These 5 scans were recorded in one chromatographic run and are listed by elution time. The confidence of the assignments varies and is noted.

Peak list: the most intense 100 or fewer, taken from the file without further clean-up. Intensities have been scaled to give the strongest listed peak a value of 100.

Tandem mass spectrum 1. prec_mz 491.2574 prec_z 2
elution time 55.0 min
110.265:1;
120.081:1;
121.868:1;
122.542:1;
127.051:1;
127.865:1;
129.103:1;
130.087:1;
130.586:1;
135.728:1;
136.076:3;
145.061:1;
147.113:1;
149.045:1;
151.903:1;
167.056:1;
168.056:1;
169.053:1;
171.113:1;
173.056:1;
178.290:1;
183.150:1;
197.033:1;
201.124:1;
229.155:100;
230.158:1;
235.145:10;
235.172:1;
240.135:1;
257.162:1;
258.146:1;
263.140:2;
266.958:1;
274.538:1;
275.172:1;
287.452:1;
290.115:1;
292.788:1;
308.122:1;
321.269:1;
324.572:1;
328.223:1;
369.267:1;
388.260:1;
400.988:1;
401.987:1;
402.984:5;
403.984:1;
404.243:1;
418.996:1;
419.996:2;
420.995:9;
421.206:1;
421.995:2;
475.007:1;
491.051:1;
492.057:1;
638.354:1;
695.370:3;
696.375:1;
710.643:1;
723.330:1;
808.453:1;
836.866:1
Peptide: GDLGSYLQK selected as M+1, probability 60%; something else, probability 40%
Annotated peaks: 147.113 is y1+; 275.172 is y2+; 388.260 is y3+; 638.354 is y5+; 695.370 is y6+; 808.453 is y7+; 173.056 is b2+; 129.103 is y1-H2O+; 130.087 is y1-NH3+; 257.162 is y2-H2O+; 145.061 is a2+; 258.146 is a3+; 136.076 is immonium Y; 696.375 is y6+ isotope

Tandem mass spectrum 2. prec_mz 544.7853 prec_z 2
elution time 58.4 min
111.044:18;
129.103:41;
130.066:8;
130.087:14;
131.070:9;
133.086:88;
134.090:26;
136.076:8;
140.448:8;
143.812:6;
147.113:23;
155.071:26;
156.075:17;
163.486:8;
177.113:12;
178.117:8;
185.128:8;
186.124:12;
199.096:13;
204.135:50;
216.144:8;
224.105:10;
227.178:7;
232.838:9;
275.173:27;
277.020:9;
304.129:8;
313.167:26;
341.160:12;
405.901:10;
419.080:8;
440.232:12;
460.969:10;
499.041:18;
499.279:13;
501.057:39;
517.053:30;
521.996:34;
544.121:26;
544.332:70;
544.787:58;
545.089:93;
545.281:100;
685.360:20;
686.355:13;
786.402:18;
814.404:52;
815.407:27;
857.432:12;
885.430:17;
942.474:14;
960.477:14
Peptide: [Carbamidomethyl]-RVWWEAGK, probability 60%; something else, probability 40%
Annotated peaks: 147.113 is y1+; 204.135 is y2+; 275.173 is y3+; 499.279 is b3+; 685.360 is b4+; 814.404 is b5+; 129.103 is y1-H2O+; 130.087 is y1-NH3+; 186.124 is y2-H2O+; 857.432 is y7-H2O+; 786.402 is a5+; 544.787 is precursor++; 815.407 is b5+ isotope

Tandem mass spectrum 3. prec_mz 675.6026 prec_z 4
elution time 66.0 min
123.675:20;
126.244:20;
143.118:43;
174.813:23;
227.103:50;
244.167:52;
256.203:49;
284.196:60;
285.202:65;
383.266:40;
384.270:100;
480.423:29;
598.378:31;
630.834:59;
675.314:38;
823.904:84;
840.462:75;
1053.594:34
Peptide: KRIEAAGIEYEC[Carbamidomethyl]PELVGNTQPVPK selected as M+1, probability 90%
Formula: C118H192N32O38S; Bond coverage: 6 of 23; Source protein: AT5g04600/T32M21_200 (T32M21_200, Q9LZ65)
Annotated peaks: 244.167 is y2+; 840.462 is y8+; 285.202 is b2+; 598.378 is b5+; 630.834 is b11++; 823.904 is b14++; 227.103 is int(PE)

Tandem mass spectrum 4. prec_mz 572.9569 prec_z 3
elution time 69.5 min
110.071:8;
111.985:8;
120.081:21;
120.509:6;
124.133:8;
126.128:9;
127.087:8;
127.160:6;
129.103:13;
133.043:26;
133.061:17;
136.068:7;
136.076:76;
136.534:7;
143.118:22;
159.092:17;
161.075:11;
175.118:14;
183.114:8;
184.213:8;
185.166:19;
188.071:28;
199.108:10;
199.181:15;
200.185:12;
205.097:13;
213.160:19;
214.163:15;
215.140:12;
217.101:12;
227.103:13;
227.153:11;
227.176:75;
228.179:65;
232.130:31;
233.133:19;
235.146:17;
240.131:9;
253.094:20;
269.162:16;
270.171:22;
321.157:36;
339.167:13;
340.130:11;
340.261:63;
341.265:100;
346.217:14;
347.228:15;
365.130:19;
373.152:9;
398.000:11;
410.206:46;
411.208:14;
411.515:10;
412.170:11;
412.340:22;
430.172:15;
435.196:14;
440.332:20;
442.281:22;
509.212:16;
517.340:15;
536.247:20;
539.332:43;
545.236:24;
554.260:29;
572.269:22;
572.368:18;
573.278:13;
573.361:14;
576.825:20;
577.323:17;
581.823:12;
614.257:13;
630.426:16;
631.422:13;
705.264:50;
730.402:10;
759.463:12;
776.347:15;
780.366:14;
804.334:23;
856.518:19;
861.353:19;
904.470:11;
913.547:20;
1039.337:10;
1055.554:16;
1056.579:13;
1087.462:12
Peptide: [Carbamidomethyl]-SRDEC[Carbamidomethyl]VGPELGLSLK, probability 25%; SRDE[Carbamidomethyl]C[Carbamidomethyl]VGPELGLSLK, probability 5%; something else, probability 70%
The fragments leave the site open.
Annotated peaks (best match): 347.228 is y3+; 517.340 is y5+; 630.426 is y6+; 759.463 is y7+; 856.518 is y8+; 913.547 is y9+; 545.236 is b4+; 705.264 is b5+; 804.334 is b6+; 861.353 is b7+; 1087.462 is b9+; 129.103 is y1-H2O+; 133.043 is immonium C(cam)

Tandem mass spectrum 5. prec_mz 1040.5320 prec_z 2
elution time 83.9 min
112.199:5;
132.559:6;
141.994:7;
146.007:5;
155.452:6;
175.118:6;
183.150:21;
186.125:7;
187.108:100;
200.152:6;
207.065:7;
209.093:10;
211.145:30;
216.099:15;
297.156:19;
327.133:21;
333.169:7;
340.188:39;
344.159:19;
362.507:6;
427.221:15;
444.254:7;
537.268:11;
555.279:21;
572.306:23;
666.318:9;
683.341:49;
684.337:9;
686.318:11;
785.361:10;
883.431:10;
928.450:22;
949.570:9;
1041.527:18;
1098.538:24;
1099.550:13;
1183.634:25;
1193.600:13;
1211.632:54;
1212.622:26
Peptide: [Carbamidomethyl]-KAEAGGDELLGLPLESQQPA, probability 40%; something else, probability 60%
Annotated peaks: 187.108 is y2+; 186.125 is b1+; 686.318 is b7+; 928.450 is b9+; 1098.538 is b11+; 1211.632 is b12+; 297.156 is y3-H2O+; 1193.600 is b12-H2O+; 1183.634 is a12+; 340.188 is int(PLE); 344.159 is int(SQQ); 427.221 is int(PLES); 555.279 is int(PLESQ); 683.341 is int(PLESQQ); 1099.550 is b11+ isotope

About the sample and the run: The biological material was derived from Arabidopsis thaliana. The study asks how blue light intensity reaches the Arabidopsis circadian clock, showing that CRY2 binds the clock protein PRR9 and limits its phosphorylation. Immunoprecipitation-mass spectrometry of PRR9-GFP from blue-light-exposed transgenic seedlings, in biological replicates, was used to map in vivo PRR9 phosphorylation sites. Recorded for this sample: genotype: PRR9:PRR9-GFP transgenic; material: seedlings; treatment: blue light 40 µmol m-2 s-1; time: 5 h blue light from ZT0 (ZT5); medium: MS medium with 3% sucrose; extract: GFP-Trap immunoprecipitation of PRR9-GFP, on-bead trypsin digest. The digest was prepared with trypsin. Spectra from Orbitrap Fusion Lumos, fragmentation method HCD.